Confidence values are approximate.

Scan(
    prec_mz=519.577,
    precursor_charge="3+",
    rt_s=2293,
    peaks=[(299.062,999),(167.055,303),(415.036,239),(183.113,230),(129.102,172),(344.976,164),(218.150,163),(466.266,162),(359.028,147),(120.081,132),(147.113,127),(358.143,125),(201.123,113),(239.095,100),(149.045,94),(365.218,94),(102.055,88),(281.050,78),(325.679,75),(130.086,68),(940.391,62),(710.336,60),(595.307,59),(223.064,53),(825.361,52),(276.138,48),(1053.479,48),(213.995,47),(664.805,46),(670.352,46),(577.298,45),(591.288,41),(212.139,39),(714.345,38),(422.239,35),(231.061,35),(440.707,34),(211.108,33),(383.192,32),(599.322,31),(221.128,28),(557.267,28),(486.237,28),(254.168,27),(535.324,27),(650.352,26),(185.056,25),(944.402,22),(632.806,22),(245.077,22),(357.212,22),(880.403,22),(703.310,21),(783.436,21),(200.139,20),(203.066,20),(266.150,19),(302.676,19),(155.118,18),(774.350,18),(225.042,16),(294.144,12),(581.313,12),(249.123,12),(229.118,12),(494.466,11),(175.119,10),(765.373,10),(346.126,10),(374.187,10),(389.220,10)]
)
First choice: EVM[Oxidation]KLDDDETFAK
P(correct): 0.99
Calculated monoisotopic mass: 1555.7076 Da
Share of listed intensity explained: 42%
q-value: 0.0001
Precursor neutral mass: 1555.709 Da
Assigned peaks: 102.055 -> a1, 120.081 -> F immonium, 129.102 -> y1-18, 130.086 -> y1-17, 147.113 -> y1, 183.113 -> y3^2+, 200.139 -> y2-18, 201.123 -> a2, 211.108 -> b2-18, 218.150 -> y2, 229.118 -> b2, 346.126 -> int(DET), 357.212 -> int(KLD), 358.143 -> b3-18, 365.218 -> y3, 389.220 -> int(M[Oxidation]KL), 466.266 -> y4, 486.237 -> b4-18, 577.298 -> y5-18, 591.288 -> y10^2+, 595.307 -> y5, 599.322 -> b5-18, 632.806 -> y11-64^2+, 664.805 -> y11^2+, 710.336 -> y6, 714.345 -> y12^2+, 825.361 -> y7, 940.391 -> y8, 944.402 -> b8-18, 1053.479 -> y9

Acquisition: This one is from Mus musculus. Recorded for this sample: strain: mHippoE-2; material: hippocampal cell line lysate; extract: RNA pulldown, streptavidin-agarose, biotin elution. Protease: trypsin. MS/MS acquired on Q Exactive HF.